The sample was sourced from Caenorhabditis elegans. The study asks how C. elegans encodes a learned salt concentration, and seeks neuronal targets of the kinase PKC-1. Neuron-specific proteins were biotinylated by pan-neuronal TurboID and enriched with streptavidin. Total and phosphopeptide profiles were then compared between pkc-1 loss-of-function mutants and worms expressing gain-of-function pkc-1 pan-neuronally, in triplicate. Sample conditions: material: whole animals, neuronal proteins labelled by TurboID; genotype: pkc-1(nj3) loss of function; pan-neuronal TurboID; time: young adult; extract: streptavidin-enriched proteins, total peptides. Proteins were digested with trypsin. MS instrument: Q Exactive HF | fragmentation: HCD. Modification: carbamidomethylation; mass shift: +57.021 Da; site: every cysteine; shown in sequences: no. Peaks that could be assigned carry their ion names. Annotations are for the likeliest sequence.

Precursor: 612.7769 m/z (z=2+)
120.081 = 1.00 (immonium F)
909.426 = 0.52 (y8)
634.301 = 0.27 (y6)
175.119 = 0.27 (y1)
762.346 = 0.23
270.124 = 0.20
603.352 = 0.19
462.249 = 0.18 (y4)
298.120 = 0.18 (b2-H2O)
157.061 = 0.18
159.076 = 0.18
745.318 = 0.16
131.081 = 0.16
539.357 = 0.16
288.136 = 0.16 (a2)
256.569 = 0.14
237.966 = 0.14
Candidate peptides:
#1 EWFQGDGMVR: 0.99
Modified residues: none
Molecular formula: C54H77N15O16S
Precursor mass error: -0.1 ppm
Intensity explained: 60%